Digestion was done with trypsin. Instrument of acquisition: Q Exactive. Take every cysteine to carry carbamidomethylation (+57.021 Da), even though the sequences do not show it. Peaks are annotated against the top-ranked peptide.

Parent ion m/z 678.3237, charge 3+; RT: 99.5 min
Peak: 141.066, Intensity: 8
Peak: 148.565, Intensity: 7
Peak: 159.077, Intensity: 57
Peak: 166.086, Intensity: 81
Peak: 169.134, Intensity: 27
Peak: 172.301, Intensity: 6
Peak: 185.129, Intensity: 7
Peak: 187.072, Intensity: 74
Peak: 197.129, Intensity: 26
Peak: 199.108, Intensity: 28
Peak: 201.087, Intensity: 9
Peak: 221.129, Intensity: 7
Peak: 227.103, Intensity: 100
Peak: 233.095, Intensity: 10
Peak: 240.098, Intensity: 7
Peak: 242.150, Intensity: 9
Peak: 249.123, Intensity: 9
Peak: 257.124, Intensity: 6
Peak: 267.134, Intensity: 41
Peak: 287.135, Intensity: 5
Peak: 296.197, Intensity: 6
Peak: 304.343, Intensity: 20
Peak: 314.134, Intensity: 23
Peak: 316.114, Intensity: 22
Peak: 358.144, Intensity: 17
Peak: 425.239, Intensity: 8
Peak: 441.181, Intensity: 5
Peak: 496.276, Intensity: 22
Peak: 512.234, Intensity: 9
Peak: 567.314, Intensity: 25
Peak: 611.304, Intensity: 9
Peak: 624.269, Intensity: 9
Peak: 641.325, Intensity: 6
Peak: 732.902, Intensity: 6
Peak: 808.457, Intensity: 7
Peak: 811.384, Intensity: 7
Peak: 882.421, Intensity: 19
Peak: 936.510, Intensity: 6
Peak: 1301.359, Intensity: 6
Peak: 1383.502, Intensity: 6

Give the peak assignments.
a2+ 159.08 | y1+ 166.09 | internal-PV-CO 169.13 | internal-AL 185.13 | b2+ 187.07 | internal-PV 197.13 | internal-EP-CO 199.11 | internal-AE 201.09 | internal-EP 227.10 | internal-MT 233.10 | internal-LQ 242.15 | y2-H2O+ 249.12 | internal-QQ 257.12 | y2+ 267.13 | internal-QAS 287.14 | internal-PVV 296.20 | internal-SPE 314.13 | b3+ 316.11 | internal-PEM 358.14 | internal-EPVV 425.24 | internal-PVVEA 496.28 | b5+ 512.23 | internal-PVVEAA 567.31 | b6+ 611.30 | y5+ 624.27 | b8+ 811.38 | b9+ 882.42

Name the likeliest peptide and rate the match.
  DAEPVVEAALQQASPEMTF	99%

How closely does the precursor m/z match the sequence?
Calculated m/z 678.3226 implies an error of +1.6 ppm.

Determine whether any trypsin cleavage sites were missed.
None present.

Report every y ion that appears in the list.
y1, y2 and y5.

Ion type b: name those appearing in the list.
b2, b3, b5, b6, b8 and b9.